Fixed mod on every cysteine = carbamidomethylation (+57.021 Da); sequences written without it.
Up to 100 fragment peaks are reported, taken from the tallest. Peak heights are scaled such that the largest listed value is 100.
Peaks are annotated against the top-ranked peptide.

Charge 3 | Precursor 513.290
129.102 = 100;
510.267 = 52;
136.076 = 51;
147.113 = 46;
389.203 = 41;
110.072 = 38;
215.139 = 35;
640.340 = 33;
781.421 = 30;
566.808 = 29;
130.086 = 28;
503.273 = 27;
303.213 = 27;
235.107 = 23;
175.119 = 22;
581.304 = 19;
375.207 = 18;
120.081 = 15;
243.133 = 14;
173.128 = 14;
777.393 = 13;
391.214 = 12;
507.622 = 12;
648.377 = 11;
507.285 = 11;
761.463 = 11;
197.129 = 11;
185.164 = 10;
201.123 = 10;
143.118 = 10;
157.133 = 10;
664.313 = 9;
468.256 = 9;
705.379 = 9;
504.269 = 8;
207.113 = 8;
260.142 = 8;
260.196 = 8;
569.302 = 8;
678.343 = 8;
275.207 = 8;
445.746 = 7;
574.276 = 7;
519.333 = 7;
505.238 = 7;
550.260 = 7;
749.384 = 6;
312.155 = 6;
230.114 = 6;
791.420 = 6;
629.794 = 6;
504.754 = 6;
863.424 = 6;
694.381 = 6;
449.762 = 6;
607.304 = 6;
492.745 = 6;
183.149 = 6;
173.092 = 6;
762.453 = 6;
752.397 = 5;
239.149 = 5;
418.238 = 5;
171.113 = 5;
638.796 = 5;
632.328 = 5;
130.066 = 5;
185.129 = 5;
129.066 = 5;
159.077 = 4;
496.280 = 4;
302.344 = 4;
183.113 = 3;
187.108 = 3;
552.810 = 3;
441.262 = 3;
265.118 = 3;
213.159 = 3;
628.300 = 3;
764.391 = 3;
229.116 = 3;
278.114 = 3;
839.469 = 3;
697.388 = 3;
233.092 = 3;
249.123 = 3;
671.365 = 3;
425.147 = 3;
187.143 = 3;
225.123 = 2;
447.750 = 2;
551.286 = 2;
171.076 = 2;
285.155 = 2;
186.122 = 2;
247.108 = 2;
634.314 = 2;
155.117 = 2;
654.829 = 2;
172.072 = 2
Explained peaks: 110.072 immonium H, 129.102 y1-H2O, 130.086 y1-NH3, 147.113 y1, 175.119 b3-H2O++, 275.207 y2, 285.155 b5++, 389.203 b7++, 445.746 b8++, 449.762 y7++, 507.285 precursor-H2O+++, 507.622 precursor-H2O+++ isotope, 510.267 b9++, 519.333 y4, 566.808 b10++, 569.302 b5, 632.328 b11++, 640.340 b6, 648.377 y5, 761.463 y6, 777.393 b7
Suggested sequence: IRPDSAHIELMKK
Match confidence: confident
Modifications: none
Calculated monoisotopic mass: 1536.8446 Da
Backbone bonds with an ion: 8 of 12
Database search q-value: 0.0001

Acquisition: Digested with trypsin.